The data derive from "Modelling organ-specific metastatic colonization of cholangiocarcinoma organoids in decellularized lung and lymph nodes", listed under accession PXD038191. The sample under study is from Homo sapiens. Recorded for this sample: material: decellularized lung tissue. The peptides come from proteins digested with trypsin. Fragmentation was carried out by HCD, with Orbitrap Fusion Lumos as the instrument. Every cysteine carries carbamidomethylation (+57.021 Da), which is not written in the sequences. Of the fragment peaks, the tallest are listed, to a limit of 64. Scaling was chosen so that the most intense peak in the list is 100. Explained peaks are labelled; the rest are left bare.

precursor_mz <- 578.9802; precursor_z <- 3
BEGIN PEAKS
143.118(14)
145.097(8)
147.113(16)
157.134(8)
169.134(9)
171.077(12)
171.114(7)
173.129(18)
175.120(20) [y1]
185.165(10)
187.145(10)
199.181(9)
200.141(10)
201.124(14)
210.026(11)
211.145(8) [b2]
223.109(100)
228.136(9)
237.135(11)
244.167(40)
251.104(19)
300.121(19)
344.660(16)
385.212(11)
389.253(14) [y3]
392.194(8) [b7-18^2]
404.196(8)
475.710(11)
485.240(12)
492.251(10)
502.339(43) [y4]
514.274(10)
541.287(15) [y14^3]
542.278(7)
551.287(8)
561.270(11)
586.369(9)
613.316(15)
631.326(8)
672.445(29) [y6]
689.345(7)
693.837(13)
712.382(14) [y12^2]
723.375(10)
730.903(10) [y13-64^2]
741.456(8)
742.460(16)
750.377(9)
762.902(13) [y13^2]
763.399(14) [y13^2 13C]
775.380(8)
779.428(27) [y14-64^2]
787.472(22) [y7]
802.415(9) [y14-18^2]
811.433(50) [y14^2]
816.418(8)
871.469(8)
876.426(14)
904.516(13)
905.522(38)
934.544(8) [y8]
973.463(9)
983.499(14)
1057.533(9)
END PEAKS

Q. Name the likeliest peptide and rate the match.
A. LPTRAM(ox)DFN(deam)GILTIR, 99%